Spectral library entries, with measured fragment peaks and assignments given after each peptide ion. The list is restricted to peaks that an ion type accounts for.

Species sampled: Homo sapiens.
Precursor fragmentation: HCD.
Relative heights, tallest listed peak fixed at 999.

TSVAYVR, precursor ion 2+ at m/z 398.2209
136.075/48 [imm(Y)];
143.118/89 [int VA-CO];
158.092/27 [y(1)-NH3];
159.113/93 [int SV-CO];
161.092/308 [a(2)];
171.076/85 [b(2)-H2O];
171.112/49 [int VA];
175.119/146 [y(1)];
187.107/28 [int SV];
189.087/233 [b(2)];
207.112/15 [int AY-CO];
235.107/39 [int AY];
257.160/94 [y(2)-NH3];
270.144/120 [b(3)-H2O];
274.187/49 [y(2)];
288.153/29 [b(3)];
304.179/12 [y(5) 2+];
334.175/38 [int VAY];
389.213/28 [precursor-H2O 2+];
420.223/33 [y(3)-NH3];
437.249/305 [y(3)];
491.259/12 [y(4)-NH3];
508.287/999 [y(4)];
590.328/15 [y(5)-NH3];
607.355/727 [y(5)];
676.377/52 [y(6)-H2O];
694.386/222 [y(6)]
Conf.: high, 99%

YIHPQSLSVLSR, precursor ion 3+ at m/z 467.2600
110.071/116 [imm(H)];
136.075/134 [imm(Y)];
158.092/29 [y(1)-NH3];
159.112/111 [int SV-CO];
173.128/44 [int SL-CO];
175.118/116 [y(1)];
187.107/53 [int SV];
188.121/17 [y(3) 2+];
201.122/33 [int SL];
226.117/64 [int PQ];
235.118/51 [int HP];
245.123/56 [y(2)-NH3];
249.159/71 [a(2)];
251.149/41 [int IH];
262.150/196 [y(2)];
277.154/17 [b(2)];
295.137/29 [int PQS-H2O];
313.148/42 [int PQS];
320.164/24 [b(5) 2+];
354.671/65 [b(6)-H2O 2+];
357.220/37 [y(3)-H2O];
358.206/48 [y(3)-NH3];
363.681/46 [b(6) 2+];
375.233/610 [y(3)];
396.200/36 [b(3)-H2O];
414.211/294 [b(3)];
450.208/19 [int HPQS];
463.737/29 [b(8) 2+];
474.301/328 [y(4)];
484.780/18 [y(9)-H2O 2+];
485.273/19 [y(9)-NH3 2+];
493.783/26 [y(9) 2+];
513.270/19 [b(9) 2+];
543.325/46 [y(5)-H2O];
544.311/35 [y(5)-NH3];
553.305/42 [y(10)-H2O 2+];
561.332/999 [y(5)];
639.321/80 [b(5)];
674.414/52 [y(6)];
698.357/43 [a(6)];
708.342/200 [b(6)-H2O];
726.352/318 [b(6)];
743.439/16 [y(7)-H2O];
761.450/58 [y(7)];
811.437/16 [a(7)];
821.424/34 [b(7)-H2O];
839.438/58 [b(7)];
889.502/18 [y(8)];
908.456/109 [b(8)-H2O];
926.466/80 [b(8)];
986.557/36 [y(9)];
1007.520/19 [b(9)-H2O]
Conf.: high, 99%

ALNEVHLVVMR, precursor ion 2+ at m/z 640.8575
110.071/132 [imm(H)];
157.133/266 [a(2)];
175.118/213 [y(1)];
185.128/205 [b(2)];
216.097/34 [int NE-CO];
226.081/127 [int NE-H2O];
228.133/33 [int LN];
244.092/265 [int NE];
251.149/26 [int HL];
289.132/27 [y(2)-NH3];
299.170/138 [b(3)];
306.158/111 [y(2)];
343.160/75 [int NEV];
377.721/160 [y(6) 2+];
400.217/32 [a(4)];
405.226/102 [y(3)];
427.255/88 [y(7) 2+];
428.211/224 [b(4)];
482.772/42 [y(8)-H2O 2+];
504.293/300 [y(4)];
540.284/36 [y(9)-NH3 2+];
548.798/299 [y(9) 2+];
605.340/152 [y(10) 2+];
617.378/425 [y(5)];
631.853/68 [precursor-H2O 2+];
636.345/32 [a(6)];
664.340/99 [b(6)];
754.434/999 [y(6)];
777.421/44 [b(7)];
853.500/404 [y(7)];
876.484/39 [b(8)];
982.549/173 [y(8)];
1096.583/293 [y(9)]
Conf.: high, 99%

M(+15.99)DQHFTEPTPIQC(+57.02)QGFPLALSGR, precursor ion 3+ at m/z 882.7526
183.148/149 [int PI-CO];
199.106/22 [int PT];
211.143/107 [int PI];
232.140/39 [y(2)];
242.150/31 [int IQ];
258.144/21 [int LSG];
289.096/49 [int QC(+57.02)];
319.171/200 [y(3)];
329.181/30 [int ALSG];
339.202/204 [int PIQ];
346.116/39 [int C(+57.02)QG];
357.215/42 [y(7) 2+];
432.253/140 [y(4)];
503.293/131 [y(5)];
591.747/28 [b(10)-H2O 2+];
592.247/31 [b(10)-H2O 2+ isotope];
600.749/35 [b(10) 2+];
601.255/37 [b(10) 2+ isotope];
658.331/94 [y(12)-H2O 2+];
675.255/98 [b(5)];
713.428/999 [y(7)];
772.406/144 [y(14) 2+];
776.308/100 [b(6)];
841.342/38 [b(7)-CH4SO];
860.493/143 [y(8)];
887.338/96 [b(7)-H2O];
905.341/398 [b(7)];
917.517/587 [y(9)];
1028.549/44 [y(10)-NH3];
1045.576/221 [y(10)];
1051.506/33 [y(19)-NH3 2+];
1085.429/255 [b(9)-H2O];
1103.443/281 [b(9)];
1205.604/454 [y(11)];
1313.578/166 [b(11)];
1316.633/110 [y(12)-NH3];
1333.656/264 [y(12)]
Conf.: high, 99%